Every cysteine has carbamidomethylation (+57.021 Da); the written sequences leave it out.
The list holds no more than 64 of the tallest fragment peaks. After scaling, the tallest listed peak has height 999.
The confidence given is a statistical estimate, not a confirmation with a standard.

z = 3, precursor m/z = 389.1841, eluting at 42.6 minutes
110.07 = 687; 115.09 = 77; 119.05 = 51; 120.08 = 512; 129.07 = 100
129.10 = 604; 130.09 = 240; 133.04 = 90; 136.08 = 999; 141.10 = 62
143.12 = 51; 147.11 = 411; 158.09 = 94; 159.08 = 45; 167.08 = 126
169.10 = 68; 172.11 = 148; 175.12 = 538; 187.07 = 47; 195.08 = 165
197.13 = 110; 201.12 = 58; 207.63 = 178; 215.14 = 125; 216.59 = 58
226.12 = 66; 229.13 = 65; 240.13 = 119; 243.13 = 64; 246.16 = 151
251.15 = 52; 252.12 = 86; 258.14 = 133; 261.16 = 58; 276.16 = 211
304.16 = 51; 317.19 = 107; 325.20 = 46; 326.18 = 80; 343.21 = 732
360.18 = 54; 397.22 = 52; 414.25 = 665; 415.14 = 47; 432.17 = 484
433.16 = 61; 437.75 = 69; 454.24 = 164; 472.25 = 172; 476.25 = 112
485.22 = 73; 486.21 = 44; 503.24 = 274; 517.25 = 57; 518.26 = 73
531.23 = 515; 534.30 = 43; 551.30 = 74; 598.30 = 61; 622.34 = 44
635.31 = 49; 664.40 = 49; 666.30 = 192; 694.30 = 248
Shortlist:
* CRDVYEPAR (near certain, 99%)
Modifications: only the fixed ones | Formula: C48H76N16O16S | Error: -3.5 ppm | Explained intensity: 47% | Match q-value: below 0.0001 | Protein's organism: Mus musculus
Annotation: {"136.08": "imm(Y)", "343.21": "y3", "175.12": "y1", "531.23": "b4", "432.17": "b3", "503.24": "a4", "694.30": "b5", "666.30": "a5", "472.25": "y4", "454.24": "y4-H2O", "246.16": "y2", "172.11": "y3^2+", "158.09": "y1-NH3", "133.04": "a1", "326.18": "y3-NH3", "169.10": "PA internal", "229.13": "y2-NH3", "141.10": "PA-CO internal", "216.59": "b3^2+", "635.31": "y5", "415.14": "b3-NH3", "325.20": "y3-H2O", "159.08": "b2^2+"}

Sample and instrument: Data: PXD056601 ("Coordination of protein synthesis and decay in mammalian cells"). Organism of origin: Mus musculus. The study asks how changes in global protein synthesis rates alter protein degradation and dilution rates in mammalian cells. It combines live-cell imaging and modelling with label-free proteomics of mouse fibroblasts (NIH/3T3) and mouse embryonic stem cells (CGR8) treated with cycloheximide or DMSO vehicle. The proteins had been digested by trypsin. Spectra were acquired by HCD fragmentation; the instrument was Orbitrap Exploris 480.